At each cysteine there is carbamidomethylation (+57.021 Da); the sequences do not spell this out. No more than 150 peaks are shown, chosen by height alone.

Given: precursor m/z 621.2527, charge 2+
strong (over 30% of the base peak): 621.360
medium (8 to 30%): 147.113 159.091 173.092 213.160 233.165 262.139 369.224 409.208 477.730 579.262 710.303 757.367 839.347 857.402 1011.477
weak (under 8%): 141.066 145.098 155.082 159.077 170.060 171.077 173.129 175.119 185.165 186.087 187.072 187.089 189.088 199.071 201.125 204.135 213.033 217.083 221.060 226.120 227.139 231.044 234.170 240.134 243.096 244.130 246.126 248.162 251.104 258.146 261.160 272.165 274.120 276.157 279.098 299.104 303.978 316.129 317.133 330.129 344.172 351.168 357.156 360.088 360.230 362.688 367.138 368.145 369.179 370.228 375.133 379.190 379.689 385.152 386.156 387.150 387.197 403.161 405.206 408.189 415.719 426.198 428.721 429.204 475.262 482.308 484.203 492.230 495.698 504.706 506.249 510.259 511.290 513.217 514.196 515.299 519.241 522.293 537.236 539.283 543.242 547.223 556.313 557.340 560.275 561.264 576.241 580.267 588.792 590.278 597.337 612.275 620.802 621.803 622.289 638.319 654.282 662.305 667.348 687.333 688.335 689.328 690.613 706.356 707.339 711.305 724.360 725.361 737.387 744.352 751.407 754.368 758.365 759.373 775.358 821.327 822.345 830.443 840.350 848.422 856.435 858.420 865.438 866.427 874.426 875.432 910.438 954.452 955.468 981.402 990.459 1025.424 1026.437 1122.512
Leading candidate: ESWEMSSEEK [0.99]
Modified residues: none
Formula: C51H76N12O22S
Error: -0.8 ppm
Fragment annotation:
147.113: y1
159.091: immonium W
189.088: a2
199.071: b2-H2O
217.083: b2
258.146: y2-H2O
276.157: y2
385.152: b3-H2O
386.156: b3-H2O M+1
403.161: b3
492.230: y4
504.706: y8-NH3²⁺
513.217: y8²⁺
514.196: b4-H2O
579.262: y5
580.267: y5 M+1
710.303: y6
711.305: y6 M+1
821.327: y7-H2O
839.347: y7
840.350: y7 M+1
1025.424: y8
1026.437: y8 M+1

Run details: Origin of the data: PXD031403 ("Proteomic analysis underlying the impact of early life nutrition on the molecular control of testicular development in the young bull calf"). In terms of species, the sample is from Bos taurus. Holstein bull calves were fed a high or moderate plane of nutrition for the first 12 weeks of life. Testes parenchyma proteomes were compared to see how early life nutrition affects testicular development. Conditions of this sample: material: testes parenchyma. Proteolysis was carried out with trypsin. The instrument in this experiment was Q Exactive; ions were fragmented by HCD.